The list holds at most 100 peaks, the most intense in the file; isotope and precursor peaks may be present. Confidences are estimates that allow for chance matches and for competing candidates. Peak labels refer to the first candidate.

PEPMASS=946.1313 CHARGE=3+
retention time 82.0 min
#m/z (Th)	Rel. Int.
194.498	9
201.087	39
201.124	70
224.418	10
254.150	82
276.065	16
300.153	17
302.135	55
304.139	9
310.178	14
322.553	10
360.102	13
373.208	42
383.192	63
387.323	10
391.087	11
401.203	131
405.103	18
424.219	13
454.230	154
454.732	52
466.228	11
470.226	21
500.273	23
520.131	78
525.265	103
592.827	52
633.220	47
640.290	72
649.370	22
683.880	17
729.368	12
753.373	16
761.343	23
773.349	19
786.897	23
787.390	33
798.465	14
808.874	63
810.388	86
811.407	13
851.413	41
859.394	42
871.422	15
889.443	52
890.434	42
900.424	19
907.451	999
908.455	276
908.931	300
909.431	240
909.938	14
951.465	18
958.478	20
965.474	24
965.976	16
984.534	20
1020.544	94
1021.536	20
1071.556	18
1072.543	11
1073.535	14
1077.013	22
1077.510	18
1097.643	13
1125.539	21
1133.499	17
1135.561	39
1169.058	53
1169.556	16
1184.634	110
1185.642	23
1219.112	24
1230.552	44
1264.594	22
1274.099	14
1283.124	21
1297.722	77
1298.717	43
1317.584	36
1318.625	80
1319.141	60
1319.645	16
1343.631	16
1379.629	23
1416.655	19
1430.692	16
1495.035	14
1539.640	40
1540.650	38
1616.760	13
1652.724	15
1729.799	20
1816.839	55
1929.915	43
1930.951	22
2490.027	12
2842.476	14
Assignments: 201.087 -> AE internal, 201.124 -> b(2), 254.150 -> b(3)-H2O, 276.065 -> C(cam)D internal, 300.153 -> AEV internal, 302.135 -> TAE internal, 310.178 -> y(2), 360.102 -> DED internal, 373.208 -> a(4), 383.192 -> b(4)-H2O, 401.203 -> b(4), 405.103 -> C(cam)DE internal, 424.219 -> y(3), 454.230 -> y(8)++, 454.732 -> y(8)++ isotope, 500.273 -> b(5), 520.131 -> C(cam)DED internal, 525.265 -> y(4), 592.827 -> b(11)++, 640.290 -> y(5), 649.370 -> b(12)++, 729.368 -> b(13)++, 753.373 -> y(6), 761.343 -> y(13)-H2O++, 786.897 -> b(14)++, 810.388 -> y(7), 851.413 -> b(15)++, 889.443 -> y(8)-H2O, 890.434 -> y(8)-NH3, 907.451 -> y(8), 908.455 -> y(8) isotope, 908.931 -> b(16)++, 909.431 -> b(16)++ isotope, 909.938 -> b(16)++ 2nd isotope, 958.478 -> b(9), 965.474 -> b(17)++, 965.976 -> b(17)++ isotope, 1020.544 -> y(9), 1071.556 -> b(10), 1077.013 -> y(18)++, 1077.510 -> y(18)++ isotope, 1125.539 -> y(19)++, 1135.561 -> y(10), 1169.058 -> y(20)++, 1169.556 -> y(20)++ isotope, 1184.634 -> b(11), 1185.642 -> b(11) isotope, 1264.594 -> y(11), 1274.099 -> y(22)-H2O++, 1283.124 -> y(22)++, 1297.722 -> b(12), 1298.717 -> b(12) isotope, 1318.625 -> y(23)++, 1379.629 -> y(12), 1539.640 -> y(13), 1540.650 -> y(13) isotope, 1652.724 -> y(14), 1816.839 -> b(16), 1929.915 -> b(17)
Shortlist:
- VTAEVSPHHLLLC(cam)DEDIPGLDTNYK - 99%
Elemental formula: C124H194N32O42S
Calculated mass: 2835.3749 Da
Precursor error: -1.0 ppm
Explained intensity: 84%
Bond coverage: 21 of 24
Protein match: Dihydroorotase (pyrC, P25995)
Organism: Bacillus subtilis
Order not shown by the fragments: V1-T2, Y24-K25

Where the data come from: The study's record names Escherichia coli and Bacillus subtilis subsp. subtilis 6051-HGW. Recorded for this sample: strain: ATCC 6051; material: cells; medium: Bacillus minimal medium with glucose; treatment: glucose-2-13C labeling; dose: 0% 13C2 glucose (natural abundance). Enzymatic digestion was performed using trypsin. MS/MS on Q Exactive Plus, fragmentation by HCD.